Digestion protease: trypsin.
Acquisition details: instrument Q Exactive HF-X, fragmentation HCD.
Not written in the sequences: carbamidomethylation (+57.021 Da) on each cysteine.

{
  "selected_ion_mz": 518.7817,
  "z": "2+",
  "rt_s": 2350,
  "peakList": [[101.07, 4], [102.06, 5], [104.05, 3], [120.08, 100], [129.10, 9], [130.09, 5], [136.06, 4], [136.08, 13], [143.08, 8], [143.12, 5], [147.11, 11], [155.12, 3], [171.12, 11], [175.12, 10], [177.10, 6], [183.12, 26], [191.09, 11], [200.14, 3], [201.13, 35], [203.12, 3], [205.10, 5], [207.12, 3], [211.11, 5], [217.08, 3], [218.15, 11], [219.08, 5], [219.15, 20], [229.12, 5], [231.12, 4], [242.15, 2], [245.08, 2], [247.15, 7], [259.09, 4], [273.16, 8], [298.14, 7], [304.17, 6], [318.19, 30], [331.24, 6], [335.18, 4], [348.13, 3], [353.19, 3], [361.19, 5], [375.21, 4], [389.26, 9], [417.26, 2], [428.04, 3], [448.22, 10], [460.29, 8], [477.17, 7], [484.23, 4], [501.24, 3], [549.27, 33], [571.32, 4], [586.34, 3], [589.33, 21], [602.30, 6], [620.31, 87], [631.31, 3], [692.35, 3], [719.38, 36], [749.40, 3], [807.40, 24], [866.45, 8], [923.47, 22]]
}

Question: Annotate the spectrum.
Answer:
102.06  imm. E
120.08  imm. F
143.12  a2
171.12  b2
175.12  y1
177.10  internal-GF-CO
205.10  internal-GF
219.15  internal-FV-CO
247.15  internal-FV
304.17  y2
318.19  b3
361.19  y3
375.21  internal-GFVA
389.26  a4
417.26  b4
448.22  y4
549.27  y5
602.30  y6-H2O
620.31  y6
719.38  y7
866.45  y8
923.47  y9

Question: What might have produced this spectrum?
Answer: LGFVATSGER
Estimated confidence: 0.99
Likely co-fragmented peptide: EVSMEEIAK/2 at m/z 518.26, with y1 147.11, y2 218.15, b2 229.12, y3 331.24, y4 460.29, y5 589.33, y7 807.40